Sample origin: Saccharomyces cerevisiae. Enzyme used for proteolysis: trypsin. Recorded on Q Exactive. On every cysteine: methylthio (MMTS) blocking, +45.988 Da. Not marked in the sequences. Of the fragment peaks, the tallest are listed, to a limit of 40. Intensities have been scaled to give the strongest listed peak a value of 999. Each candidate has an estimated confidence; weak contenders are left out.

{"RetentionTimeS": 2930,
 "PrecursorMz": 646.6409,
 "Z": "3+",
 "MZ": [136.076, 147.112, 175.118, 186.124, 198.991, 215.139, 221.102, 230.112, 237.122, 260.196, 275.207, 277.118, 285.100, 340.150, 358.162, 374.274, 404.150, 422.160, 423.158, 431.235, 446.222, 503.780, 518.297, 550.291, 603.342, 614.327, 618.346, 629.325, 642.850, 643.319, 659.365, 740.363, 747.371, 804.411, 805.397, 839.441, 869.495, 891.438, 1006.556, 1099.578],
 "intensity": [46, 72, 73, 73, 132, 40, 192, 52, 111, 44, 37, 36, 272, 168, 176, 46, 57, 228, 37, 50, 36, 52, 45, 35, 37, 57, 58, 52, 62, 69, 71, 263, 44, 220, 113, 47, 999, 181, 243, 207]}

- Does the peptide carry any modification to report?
  No, there is none to report.

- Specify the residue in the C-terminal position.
  Lysine, i.e. K.

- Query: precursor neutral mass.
  Neutral mass: 1936.901 Da; formula: (m/z − 1.00728) × 3.

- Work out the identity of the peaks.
  y1 147.112
y2 275.207
y3 374.274
y5 618.346
y7 804.411
y8 891.438
y8++ 446.222
b4 518.297
b6 747.371

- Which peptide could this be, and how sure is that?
  * KFEIDNGNESGEEDVKK, very strong
Looks chimeric with: M(+15.99)HHPLHSLFR [z=2] - y1 175.118, b2 285.100, b3 422.160, y5 659.365, y7 869.495, y8 1006.556